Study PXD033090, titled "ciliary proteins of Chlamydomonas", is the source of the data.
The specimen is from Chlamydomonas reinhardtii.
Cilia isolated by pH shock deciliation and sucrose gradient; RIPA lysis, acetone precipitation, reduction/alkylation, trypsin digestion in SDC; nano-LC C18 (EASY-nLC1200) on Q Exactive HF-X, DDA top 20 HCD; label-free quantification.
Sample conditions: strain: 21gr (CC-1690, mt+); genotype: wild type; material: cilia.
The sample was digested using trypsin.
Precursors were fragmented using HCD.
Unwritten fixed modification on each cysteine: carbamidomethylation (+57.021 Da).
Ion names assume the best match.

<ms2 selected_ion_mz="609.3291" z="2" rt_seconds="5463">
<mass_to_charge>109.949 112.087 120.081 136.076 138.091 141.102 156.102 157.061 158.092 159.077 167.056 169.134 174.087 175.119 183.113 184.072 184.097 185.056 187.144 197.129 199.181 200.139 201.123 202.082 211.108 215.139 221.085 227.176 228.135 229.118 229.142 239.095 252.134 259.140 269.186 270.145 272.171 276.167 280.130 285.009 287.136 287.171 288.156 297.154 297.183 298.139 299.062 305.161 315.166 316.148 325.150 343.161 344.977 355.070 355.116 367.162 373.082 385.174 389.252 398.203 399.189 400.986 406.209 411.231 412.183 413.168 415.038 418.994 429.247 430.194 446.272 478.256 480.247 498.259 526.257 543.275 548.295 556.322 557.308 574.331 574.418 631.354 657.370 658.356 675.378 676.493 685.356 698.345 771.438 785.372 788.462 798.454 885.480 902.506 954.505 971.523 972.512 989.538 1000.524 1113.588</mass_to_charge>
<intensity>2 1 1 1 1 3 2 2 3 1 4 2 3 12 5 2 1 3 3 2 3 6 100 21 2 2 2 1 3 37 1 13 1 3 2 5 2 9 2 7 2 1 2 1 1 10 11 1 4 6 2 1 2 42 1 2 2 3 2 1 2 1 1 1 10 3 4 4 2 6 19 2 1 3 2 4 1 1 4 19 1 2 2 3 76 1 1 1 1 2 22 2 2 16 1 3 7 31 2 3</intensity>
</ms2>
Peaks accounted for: 175.119 is y1; 276.167 is y2; 389.252 is y3; 446.272 is y4; 574.331 is y5; 675.378 is y6; 788.462 is y7; 902.506 is y8; 989.538 is y9; 229.118 is b2; 316.148 is b3; 430.194 is b4; 543.275 is b5; 158.092 is y1-17; 259.140 is y2-17; 429.247 is y4-17; 556.322 is y5-18; 557.308 is y5-17; 657.370 is y6-18; 658.356 is y6-17; 771.438 is y7-17; 885.480 is y8-17; 971.523 is y9-18; 972.512 is y9-17; 211.108 is b2-18; 298.139 is b3-18; 412.183 is b4-18; 413.168 is b4-17; 201.123 is a2; 288.156 is a3; 174.087 is int SN-28; 184.072 is int SN-18; 187.144 is int IT-28; 197.129 is int IT-18; 200.139 is int NI-28; 202.082 is int SN; 215.139 is int IT; 228.135 is int NI; 287.136 is int TQG; 297.154 is int LSN-18; 315.166 is int LSN; 112.087 is imm(R-17)
First choice: DLSNITQGLTR
Reliability: 0.99
Modified residues: none
Chemical formula: C50H88N16O19
Calculated mass: 1216.6412 Da
Mass error: +2.0 ppm
Explained intensity: 72%
Bond coverage: 9 of 10
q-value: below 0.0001
Neutral mass: 1216.644 Da